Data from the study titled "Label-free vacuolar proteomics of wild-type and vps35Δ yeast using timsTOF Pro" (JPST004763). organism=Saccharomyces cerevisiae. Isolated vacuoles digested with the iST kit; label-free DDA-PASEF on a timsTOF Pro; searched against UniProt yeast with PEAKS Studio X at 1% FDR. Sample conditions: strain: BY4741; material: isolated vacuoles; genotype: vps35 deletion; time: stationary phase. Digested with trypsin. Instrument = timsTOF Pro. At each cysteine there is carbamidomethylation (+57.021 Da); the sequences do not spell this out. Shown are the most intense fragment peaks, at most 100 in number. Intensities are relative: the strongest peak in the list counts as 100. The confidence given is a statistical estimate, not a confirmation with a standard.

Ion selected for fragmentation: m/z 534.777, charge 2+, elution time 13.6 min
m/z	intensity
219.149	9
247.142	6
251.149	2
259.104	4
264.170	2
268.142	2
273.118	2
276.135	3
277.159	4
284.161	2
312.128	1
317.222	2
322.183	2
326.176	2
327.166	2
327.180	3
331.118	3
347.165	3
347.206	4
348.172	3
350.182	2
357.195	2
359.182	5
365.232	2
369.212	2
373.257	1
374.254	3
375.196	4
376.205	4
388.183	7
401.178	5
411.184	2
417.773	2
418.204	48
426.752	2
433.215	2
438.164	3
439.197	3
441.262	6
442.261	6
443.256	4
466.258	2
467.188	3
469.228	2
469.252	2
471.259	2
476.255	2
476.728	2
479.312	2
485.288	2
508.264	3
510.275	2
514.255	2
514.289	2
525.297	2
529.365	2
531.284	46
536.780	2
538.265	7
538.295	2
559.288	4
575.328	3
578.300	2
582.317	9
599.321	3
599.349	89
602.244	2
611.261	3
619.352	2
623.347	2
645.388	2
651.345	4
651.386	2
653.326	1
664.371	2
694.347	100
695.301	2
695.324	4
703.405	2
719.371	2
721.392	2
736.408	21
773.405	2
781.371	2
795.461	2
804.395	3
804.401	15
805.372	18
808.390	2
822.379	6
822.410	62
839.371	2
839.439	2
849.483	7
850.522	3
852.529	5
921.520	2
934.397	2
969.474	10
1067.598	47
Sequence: VFQYIAGDR
ID confidence: 99%
Alternative assignments: n/a
Elemental formula: C49H73N13O14; Matched intensity: 50%; Cleavages seen: 6 of 8; Taxon: Saccharomyces cerevisiae; Residues whose order the peaks leave open: G7-R9
Annotated peaks:
347.165  y3
418.204  y4
531.284  y5
694.347  y6
822.410  y7
969.474  y8
247.142  b2
375.196  b3
538.265  b4
651.345  b5
273.118  y2-NH3
401.178  y4-NH3
514.255  y5-NH3
804.401  y7-H2O
805.372  y7-NH3
476.728  y8-NH3^2
357.195  b3-H2O
219.149  a2
347.206  a3
623.347  a5
276.135  int. FQ
439.197  int. FQY